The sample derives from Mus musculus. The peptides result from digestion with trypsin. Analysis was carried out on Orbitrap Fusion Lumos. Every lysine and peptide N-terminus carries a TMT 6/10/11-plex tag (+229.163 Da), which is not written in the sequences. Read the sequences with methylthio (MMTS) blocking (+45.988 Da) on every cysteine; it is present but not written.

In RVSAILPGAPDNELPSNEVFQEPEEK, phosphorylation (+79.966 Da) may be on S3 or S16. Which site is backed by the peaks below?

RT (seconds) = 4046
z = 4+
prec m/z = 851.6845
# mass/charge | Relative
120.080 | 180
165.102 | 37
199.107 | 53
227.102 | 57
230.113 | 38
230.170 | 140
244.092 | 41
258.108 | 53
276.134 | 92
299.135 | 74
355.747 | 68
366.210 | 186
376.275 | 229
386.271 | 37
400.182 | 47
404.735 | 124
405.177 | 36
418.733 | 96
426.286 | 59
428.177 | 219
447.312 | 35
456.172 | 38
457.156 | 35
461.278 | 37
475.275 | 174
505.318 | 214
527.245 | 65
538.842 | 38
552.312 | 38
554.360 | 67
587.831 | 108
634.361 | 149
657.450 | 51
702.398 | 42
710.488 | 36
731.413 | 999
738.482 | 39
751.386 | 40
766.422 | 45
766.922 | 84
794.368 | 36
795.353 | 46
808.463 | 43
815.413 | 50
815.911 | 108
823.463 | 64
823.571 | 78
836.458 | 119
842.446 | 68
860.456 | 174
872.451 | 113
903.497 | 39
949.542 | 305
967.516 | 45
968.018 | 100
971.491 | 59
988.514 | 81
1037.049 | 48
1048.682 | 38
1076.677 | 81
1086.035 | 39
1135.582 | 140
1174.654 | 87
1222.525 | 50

The modified site is S3, giving RVS(ph)AILPGAPDNELPSNEVFQEPEEK. The observation of b(6)(2+) at 475.275, b(5) at 836.458 and b(6) at 949.542 is consistent with S3 and inconsistent with S16.

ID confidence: very high
Assigned peaks:
- 731.41: y(4)
- 949.54: b(6)
- 376.28: y(1)
- 428.18: int. PSNE
- 505.32: y(2)
- 366.21: y(4)(2+)
- 120.08: Imm-F
- 860.46: y(5)
- 475.28: b(6)(2+)
- 634.36: y(3)
- 230.17: intact tag
- 1135.58: y(7)
- 836.46: b(5)
- 587.83: b(9)(2+)
- 418.73: b(5)(2+)
- 276.13: int. FQ
- 1174.65: b(9)
- 988.51: y(6)
- 1076.68: b(9)-98
- 299.14: int. PSN
- 842.45: y(5)-18
- 554.36: b(3)-98
- 527.25: int. PSNEV
- 971.49: y(6)-17
- 426.29: b(6)-98(2+)
- 227.10: int. EP
- 258.11: int. QE
- 199.11: int. EP-28
- 815.41: b(13)(2+)
- 766.42: b(13)-98(2+)
- 808.46: a(5)
- 244.09: int. NE
- 738.48: b(5)-98
- 538.84: b(9)-98(2+)
- 456.17: int. PDNE
- 230.11: int. QE-28
- 552.31: b(8)(2+)
- 386.27: b(1)
- 405.18: int. FQE